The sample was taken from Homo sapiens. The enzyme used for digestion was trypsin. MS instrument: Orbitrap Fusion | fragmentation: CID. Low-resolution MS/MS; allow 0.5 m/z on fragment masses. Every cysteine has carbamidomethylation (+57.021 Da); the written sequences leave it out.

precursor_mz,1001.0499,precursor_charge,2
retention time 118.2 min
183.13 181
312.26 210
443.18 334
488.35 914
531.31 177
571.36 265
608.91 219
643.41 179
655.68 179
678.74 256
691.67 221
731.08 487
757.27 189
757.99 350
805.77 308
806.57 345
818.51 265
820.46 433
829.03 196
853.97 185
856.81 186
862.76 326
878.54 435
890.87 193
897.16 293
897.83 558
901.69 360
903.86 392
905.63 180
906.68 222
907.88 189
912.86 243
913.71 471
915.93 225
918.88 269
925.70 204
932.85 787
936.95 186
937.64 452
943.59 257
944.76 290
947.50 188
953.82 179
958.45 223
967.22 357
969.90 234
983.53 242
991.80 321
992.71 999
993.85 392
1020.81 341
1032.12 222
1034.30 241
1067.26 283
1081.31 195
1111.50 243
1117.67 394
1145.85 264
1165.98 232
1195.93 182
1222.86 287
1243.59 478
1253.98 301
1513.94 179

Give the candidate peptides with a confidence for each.
SLIEKPPILSSSFNPITGT [99%]

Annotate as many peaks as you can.
183.13: b2-H2O
443.18: b4
488.35: y5
571.36: b5
818.51: y8-H2O
862.76: b16(2+)
878.54: b8
1513.94: b14

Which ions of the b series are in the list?
b4, b5, b8, b14 and b16.

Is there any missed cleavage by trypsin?
None.

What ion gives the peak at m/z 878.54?
What appears at m/z 878.54 is b8, namely the first 8 residues (SLIEKPPI), charge 1+.